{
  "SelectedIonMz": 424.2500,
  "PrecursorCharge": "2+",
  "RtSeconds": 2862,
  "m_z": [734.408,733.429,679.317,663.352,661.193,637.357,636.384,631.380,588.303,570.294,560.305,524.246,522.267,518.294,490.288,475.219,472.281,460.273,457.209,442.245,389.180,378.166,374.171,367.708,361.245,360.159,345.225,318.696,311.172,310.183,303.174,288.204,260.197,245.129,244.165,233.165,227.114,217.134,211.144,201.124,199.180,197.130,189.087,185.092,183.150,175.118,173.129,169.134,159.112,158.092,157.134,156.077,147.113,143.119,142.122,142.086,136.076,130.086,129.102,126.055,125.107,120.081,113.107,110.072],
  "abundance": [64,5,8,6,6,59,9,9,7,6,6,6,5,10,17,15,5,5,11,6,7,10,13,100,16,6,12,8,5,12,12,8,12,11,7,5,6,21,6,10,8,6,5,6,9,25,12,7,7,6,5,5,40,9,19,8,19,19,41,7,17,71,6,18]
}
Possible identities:
* IPFETLK, probability 0.99
Theoretical neutral mass: 846.4851 Da
Precursor error: +0.4 ppm
Matched intensity: 59%
From protein: Adenylate kinase 4, mitochondrial (AK4, P27144)
Neutral mass: 846.485 Da
Residues the ladder does not order: none
Fragment annotation:
- 147.113: y1
- 260.197: y2
- 361.245: y3
- 490.288: y4
- 637.357: y5
- 734.408: y6
- 367.708: y6++
- 211.144: b2
- 588.303: b5
- 129.102: y1-H2O
- 130.086: y1-NH3
- 472.281: y4-H2O
- 570.294: b5-H2O
- 183.150: a2
- 560.305: a5
- 217.134: internal PF-CO
- 245.129: internal PF
- 374.171: internal PFE
- 378.166: internal FET
- 475.219: internal PFET
- 120.081: immonium F

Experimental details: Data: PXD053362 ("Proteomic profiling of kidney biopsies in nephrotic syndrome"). The biological material was derived from Homo sapiens. Experimental condition: material: laser-microdissected kidney biopsy tissue (FFPE); clinical group: idiopathic nephrotic syndrome. Proteolysis was carried out with trypsin. Instrument and fragmentation method: Orbitrap Exploris 480, HCD.